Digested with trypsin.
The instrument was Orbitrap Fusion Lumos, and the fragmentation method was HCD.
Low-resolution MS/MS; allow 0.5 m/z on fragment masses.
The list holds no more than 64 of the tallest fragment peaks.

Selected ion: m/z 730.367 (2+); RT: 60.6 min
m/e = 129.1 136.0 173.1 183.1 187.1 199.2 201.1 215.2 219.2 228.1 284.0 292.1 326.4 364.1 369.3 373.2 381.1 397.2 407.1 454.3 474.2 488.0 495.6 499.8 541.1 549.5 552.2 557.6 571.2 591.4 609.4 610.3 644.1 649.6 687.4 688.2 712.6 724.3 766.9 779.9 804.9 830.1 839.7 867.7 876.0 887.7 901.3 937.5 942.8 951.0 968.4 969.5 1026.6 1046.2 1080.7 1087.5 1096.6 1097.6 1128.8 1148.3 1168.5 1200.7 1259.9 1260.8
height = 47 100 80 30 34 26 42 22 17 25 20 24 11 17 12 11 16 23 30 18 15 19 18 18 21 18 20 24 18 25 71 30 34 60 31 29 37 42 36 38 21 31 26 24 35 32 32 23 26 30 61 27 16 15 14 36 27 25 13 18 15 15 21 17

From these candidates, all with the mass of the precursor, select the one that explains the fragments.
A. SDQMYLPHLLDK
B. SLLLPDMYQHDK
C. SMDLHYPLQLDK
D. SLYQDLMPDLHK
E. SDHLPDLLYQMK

SLYQDLMPDLHK, candidate D. b and y ions that find a matching peak: 2 for A, 2 for B, 2 for C, 8 for D and 1 for E.

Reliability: near certain
What each peak is: {"imm(Y)": 136.0, "a2": 173.1, "y5": 609.4, "y8": 968.4, "y1-H2O": 129.1, "b2": 201.1, "b2-H2O": 183.1, "y5 13C": 610.3, "y8 13C": 969.5, "y9": 1096.6, "y5-H2O": 591.4, "y3": 397.2, "y2": 284.0, "b3": 364.1, "b4-H2O": 474.2}